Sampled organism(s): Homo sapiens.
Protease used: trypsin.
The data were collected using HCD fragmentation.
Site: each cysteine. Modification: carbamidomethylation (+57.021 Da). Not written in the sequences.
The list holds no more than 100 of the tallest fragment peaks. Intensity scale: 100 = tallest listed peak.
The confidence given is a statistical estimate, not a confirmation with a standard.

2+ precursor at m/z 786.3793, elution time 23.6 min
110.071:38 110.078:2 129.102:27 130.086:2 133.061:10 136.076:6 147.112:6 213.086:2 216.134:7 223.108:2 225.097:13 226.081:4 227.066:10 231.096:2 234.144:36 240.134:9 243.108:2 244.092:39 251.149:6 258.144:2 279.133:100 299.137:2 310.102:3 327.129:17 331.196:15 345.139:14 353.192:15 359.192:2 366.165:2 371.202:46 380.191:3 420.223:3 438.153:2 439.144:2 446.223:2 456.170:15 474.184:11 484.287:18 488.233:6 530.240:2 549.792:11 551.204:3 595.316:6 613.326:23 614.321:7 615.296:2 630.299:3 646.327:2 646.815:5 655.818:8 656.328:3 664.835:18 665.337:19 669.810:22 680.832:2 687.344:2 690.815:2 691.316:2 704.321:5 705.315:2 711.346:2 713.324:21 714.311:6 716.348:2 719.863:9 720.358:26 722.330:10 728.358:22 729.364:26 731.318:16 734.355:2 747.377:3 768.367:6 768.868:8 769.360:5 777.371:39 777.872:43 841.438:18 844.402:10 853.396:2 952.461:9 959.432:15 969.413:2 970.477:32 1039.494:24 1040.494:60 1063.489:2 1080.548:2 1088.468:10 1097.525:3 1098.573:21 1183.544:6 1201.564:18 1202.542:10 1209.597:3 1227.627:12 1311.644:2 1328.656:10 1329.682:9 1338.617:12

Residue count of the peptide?
13 amino acid residues.

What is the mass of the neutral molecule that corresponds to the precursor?
(m/z − 1.00728) × 2 = 1570.744 Da.

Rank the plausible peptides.
DQTEKEIDEIHSK [firm, 99%]

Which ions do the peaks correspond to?
  371.202 y3+
  777.872 precursor-NH3++
  777.371 precursor-H2O++
  244.092 b2+
  110.071 immonium H
  234.144 y2+
  970.477 y8+
  129.102 y1-H2O+
  720.358 y12-NH3++
  613.326 y5+
  728.358 y6+
  669.810 b11++
  713.324 b12++
  1098.573 y9+
  665.337 y11++ M+1
  484.287 y4+
  1201.564 b10+
  664.835 y11++
  841.438 y7+
  327.129 b3-H2O+
  731.318 b6+
  456.170 b4-H2O+
  959.432 b8+
  353.192 y3-H2O+
  345.139 b3+
  225.097 internal-HS
  1338.617 b11+
  1227.627 y10+
  474.184 b4+
  549.792 y9++
  1328.656 y11+
  1088.468 b9+
  844.402 b7+
  227.066 b2-NH3+
  240.134 internal-EK-H2O
  719.863 y12-H2O++
  952.461 y8-H2O+
  614.321 y10++
  216.134 y2-H2O+
  595.316 y5-H2O+
  1183.544 b10-H2O+
  147.112 y1+
  251.149 internal-IH
  488.233 internal-TEKE
  704.321 b12-H2O++
  226.081 b2-H2O+
  380.191 internal-EIH
  1209.597 y10-H2O+
  656.328 y11-NH3++
  258.144 internal-EK
  231.096 internal-TE
  366.165 b6++
  1311.644 y11-NH3+
  213.086 internal-TE-H2O
  359.192 internal-TEK
  130.086 y1-NH3+

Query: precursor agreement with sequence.
theoretical_mz=786.3810; error=-2.2 ppm.

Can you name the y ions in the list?
y1, y2, y3, y4, y5, y6, y7, y8, y9, y10 and y11.

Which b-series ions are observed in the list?
b2, b3, b4, b6, b7, b8, b9, b10, b11 and b12.